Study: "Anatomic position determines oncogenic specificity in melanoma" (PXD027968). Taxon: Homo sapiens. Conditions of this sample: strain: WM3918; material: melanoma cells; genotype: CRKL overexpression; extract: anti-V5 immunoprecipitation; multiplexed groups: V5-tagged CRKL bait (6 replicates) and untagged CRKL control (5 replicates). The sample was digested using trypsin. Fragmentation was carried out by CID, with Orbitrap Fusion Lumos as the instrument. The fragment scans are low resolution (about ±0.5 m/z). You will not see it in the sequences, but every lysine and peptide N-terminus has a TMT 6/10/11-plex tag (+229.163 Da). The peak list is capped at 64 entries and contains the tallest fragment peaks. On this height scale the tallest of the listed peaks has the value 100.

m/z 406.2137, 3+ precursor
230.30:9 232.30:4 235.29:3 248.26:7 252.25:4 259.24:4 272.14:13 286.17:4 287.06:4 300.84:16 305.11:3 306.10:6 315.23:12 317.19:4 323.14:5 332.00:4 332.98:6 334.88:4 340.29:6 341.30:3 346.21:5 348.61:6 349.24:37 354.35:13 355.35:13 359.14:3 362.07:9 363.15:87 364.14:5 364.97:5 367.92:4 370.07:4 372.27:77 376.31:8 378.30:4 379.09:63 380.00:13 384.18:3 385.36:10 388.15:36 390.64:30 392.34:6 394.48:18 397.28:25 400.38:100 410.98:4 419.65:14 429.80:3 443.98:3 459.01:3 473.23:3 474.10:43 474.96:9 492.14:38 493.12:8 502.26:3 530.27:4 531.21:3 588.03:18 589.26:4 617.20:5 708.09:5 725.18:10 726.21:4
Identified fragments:
m/z 379.09: y3 +FGR
m/z 492.14: y4 +I
m/z 315.23: y5++ +H
m/z 372.27: y6++ +N
m/z 359.14: b1 +E
m/z 474.10: b2 +D
m/z 588.03: b3 +N
m/z 725.18: b4 +H
m/z 363.15: b4++
m/z 419.65: b5++ +I
m/z 362.07: y3-NH3
m/z 400.38: precursor-H2O+++
m/z 380.00: y3 isotope
m/z 474.96: b2 isotope
Hits:
* EDNHIFGR (99%)
Modified residues: only the fixed ones
Error: -0.5 ppm
Matched intensity: 56%
Backbone bonds with an ion: 5 of 7
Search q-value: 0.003